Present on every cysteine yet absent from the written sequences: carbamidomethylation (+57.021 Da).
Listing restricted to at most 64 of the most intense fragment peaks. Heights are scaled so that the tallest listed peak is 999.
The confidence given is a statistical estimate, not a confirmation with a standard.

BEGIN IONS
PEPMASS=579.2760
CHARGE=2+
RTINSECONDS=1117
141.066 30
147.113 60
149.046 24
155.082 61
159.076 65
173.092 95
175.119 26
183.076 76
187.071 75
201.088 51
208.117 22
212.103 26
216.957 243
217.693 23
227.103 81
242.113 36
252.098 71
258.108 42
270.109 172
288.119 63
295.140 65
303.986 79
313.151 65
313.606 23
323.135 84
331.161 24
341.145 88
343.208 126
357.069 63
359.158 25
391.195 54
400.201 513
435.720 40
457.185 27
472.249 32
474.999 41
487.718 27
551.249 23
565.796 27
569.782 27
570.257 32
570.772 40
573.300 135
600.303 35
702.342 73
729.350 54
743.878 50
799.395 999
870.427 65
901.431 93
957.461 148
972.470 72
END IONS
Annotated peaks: [(141.066, "int. AS-H2O"), (159.076, "int. AS"), (173.092, "a2+"), (175.119, "y1+"), (183.076, "b2-H2O+"), (201.088, "b2+"), (227.103, "int. PE"), (270.109, "b3-H2O+"), (288.119, "b3+"), (331.161, "a4+"), (341.145, "b4-H2O+"), (343.208, "y3+"), (359.158, "b4+"), (391.195, "y7-H2O++"), (400.201, "y7++"), (435.720, "y8++"), (472.249, "y4+"), (573.300, "y5+"), (702.342, "y6+"), (799.395, "y7+"), (870.427, "y8+"), (957.461, "y9+")]
Candidate peptides:
- EASAPETEPAR [0.99]
Modified residues: none | Molecular formula: C47H76N14O20 | Error: +1.2 ppm | Share of listed intensity explained: 65% | Backbone bonds with an ion: 8 of 10 | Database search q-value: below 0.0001 | Neutral mass: 1156.537 Da | Order not shown by the fragments: E1-A2, P9-A10

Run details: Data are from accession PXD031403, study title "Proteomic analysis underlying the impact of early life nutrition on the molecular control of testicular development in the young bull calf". In terms of species, the sample is from Bos taurus. The proteins were cleaved with trypsin. Setup: Q Exactive, HCD.